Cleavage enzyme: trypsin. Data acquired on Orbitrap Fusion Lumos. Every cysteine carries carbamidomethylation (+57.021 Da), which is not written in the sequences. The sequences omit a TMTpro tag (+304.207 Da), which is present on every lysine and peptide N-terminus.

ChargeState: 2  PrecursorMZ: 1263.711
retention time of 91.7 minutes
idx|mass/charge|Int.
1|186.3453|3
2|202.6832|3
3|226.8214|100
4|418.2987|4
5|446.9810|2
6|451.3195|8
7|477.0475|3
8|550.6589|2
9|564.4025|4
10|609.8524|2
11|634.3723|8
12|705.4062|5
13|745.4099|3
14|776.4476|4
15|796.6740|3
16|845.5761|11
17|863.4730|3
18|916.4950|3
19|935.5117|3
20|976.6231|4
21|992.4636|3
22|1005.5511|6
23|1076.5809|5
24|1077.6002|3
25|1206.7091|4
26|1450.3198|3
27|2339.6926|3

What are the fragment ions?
[(451.3195, "y1"), (564.4025, "y2"), (845.5761, "y5"), (976.6231, "y6"), (1206.7091, "y8"), (418.2987, "b1"), (634.3723, "b3"), (705.4062, "b4"), (776.4476, "b5"), (863.4730, "b6"), (1005.5511, "b8"), (1076.5809, "b9"), (916.4950, "b7-H2O")]

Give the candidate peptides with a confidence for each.
ITDAASAAALMTEMPAIIK
Confidence: 0.99

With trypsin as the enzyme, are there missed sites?
None present.